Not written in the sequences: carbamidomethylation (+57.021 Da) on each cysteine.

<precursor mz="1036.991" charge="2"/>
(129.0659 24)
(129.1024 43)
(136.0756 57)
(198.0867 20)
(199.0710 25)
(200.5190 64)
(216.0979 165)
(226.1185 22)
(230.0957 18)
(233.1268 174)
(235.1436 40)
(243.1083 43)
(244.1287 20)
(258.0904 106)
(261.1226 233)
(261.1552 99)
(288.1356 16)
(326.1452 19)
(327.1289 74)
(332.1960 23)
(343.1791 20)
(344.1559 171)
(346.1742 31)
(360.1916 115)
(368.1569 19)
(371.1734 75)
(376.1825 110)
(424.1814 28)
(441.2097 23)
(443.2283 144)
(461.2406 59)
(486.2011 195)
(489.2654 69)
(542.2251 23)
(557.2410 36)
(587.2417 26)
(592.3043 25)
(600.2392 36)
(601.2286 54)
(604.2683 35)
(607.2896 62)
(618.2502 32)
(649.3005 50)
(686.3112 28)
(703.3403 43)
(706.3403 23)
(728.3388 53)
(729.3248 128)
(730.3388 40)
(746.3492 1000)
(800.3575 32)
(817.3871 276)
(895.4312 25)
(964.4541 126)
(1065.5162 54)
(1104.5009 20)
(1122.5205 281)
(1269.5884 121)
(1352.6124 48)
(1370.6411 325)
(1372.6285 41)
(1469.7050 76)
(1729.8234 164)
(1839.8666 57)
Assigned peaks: y2 +NK at 261.1552, y3 +D at 376.1825, y4 +I at 489.2654, y5 +C at 649.3005, y6 +P at 746.3492, y7 +A at 817.3871, y8 +F at 964.4541, y10 +GT at 1122.5205, y11 +F at 1269.5884, y12 +T at 1370.6411, y13 +V at 1469.7050, y15 +PY at 1729.8234, b2 +TN at 216.0979, b3 +Q at 344.1559, b4 +P at 441.2097, b5 +Y at 604.2683, b6 +V at 703.3403, y1-H2O at 129.1024, y2-NH3 at 244.1287, y6-H2O at 728.3388, y6-NH3 at 729.3248, y7-NH3 at 800.3575, y16-H2O at 1839.8666, b2-H2O at 198.0867, b2-NH3 at 199.0710, b3-H2O at 326.1452, b3-NH3 at 327.1289, b4-NH3 at 424.1814, b5-NH3 at 587.2417, b6-NH3 at 686.3112, internal-QP at 226.1185, internal-PC-CO at 230.0957, internal-PY-CO at 233.1268, internal-NQ at 243.1083, internal-PC at 258.0904, internal-PY at 261.1226, internal-PYV at 360.1916, internal-PCI at 371.1734, internal-PYVT at 461.2406, internal-PCID at 486.2011, Imm-Y at 136.0756
Matches:
#1 TNQPYVTFGTFAPCIDNK (confident, 99%)
Modified residues: only the fixed ones; Formula: C93H137N23O29S; Calculated monoisotopic mass: 2071.9673 Da; Matched intensity: 84%; Backbone bonds with an ion: 14 of 17; From protein: Carboxylic ester hydrolase (LOC409171, A0A7M7R6Z5); Location: 272-289; Stretches of unproven order: T1-N2, G9-T10, N17-K18

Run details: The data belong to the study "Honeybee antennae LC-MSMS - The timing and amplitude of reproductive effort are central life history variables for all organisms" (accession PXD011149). Species of origin: Apis mellifera. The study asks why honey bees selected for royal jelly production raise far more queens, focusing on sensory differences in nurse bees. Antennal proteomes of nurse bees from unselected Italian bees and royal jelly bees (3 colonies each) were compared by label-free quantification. The peptides come from proteins digested with trypsin. Data were collected on Q Exactive.